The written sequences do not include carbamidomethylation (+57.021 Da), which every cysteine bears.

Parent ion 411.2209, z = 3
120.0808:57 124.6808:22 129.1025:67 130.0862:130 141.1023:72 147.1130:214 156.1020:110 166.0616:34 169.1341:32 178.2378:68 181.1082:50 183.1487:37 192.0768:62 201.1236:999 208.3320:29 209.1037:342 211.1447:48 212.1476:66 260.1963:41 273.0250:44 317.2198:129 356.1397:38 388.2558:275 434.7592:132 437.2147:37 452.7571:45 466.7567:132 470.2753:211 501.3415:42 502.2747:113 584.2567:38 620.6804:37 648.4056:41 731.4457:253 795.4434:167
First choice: DIAHM(ox)FLAGIK
ID confidence: 0.99
Mods: oxidation on M5
Calculated monoisotopic mass: 1230.6431 Da
Explained intensity: 83%
Bonds covered: 9 of 10
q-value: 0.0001
Source protein: DNA topoisomerase (LOC113499814, A0A7E5W654)
Protein's organism: Trichoplusia ni
Precursor neutral mass: 1230.641 Da
Order not fixed by the main ion series: D1-I2
Fragment assignments:
a2: 201.12
internal AH: 209.10
y4: 388.26
y7-CH4SO: 731.45
y1: 147.11
y9-CH4SO++: 470.28
y7: 795.44
y8++: 466.76
y8-CH4SO++: 434.76
y1-NH3: 130.09
y3: 317.22
y9++: 502.27
y1-H2O: 129.10
immonium F: 120.08
internal AH-CO: 181.11
y5: 501.34
y2: 260.20
y6: 648.41
b5: 584.26
internal AHM(ox): 356.14
b4: 437.21

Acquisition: Species listed for the study: Spodoptera frugiperda and Trichoplusia ni. Recorded for this sample: strain: High Five; material: cells; extract: tryptic peptides, high pH reversed-phase prefractionated; method: MaxQuant Andromeda peak list, HCD FTMS. The digest was prepared with trypsin. Fragment m/z values are singly charged equivalents where a charge could be assigned, and as recorded otherwise.